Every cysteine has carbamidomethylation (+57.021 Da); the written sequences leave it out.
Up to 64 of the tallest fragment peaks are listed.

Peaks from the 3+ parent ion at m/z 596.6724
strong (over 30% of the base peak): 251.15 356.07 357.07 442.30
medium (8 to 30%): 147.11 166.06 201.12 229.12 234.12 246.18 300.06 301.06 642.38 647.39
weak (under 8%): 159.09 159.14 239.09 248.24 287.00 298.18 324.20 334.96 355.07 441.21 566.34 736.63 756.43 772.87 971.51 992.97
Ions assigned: 147.11: y1 +K, 246.18: y2 +V, 442.30: y4 +PV, 642.38: y6 +EA, 756.43: y7 +N, 971.51: y9 +NT, 251.15: b2 +LH, 647.39: b6, 324.20: b6++, 298.18: internal-PTV
Sequence: LHPTVVVANTNEAPVVK (99%)
Modified residues: none
Elemental formula: C80H134N22O24
Calculated mass: 1786.9941 Da
Mass error: +0.7 ppm
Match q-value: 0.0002
Precursor neutral mass: 1786.995 Da
Residues the ladder does not order: L1-H2, P3-V6, V7-A8, N9-T10, E12-A13, P14-V15

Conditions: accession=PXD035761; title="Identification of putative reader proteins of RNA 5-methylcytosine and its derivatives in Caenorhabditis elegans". In terms of species, the sample is from Caenorhabditis elegans. The sample: material: whole worm lysate, RNA bait pulldown; time: gravid adult; medium: NGM plates with E. coli HB101. Proteins were cut into peptides with trypsin. Instrument for these spectra: Q Exactive. Multiply charged fragments may be listed at their singly charged m/z, since the data were charge-deconvoluted.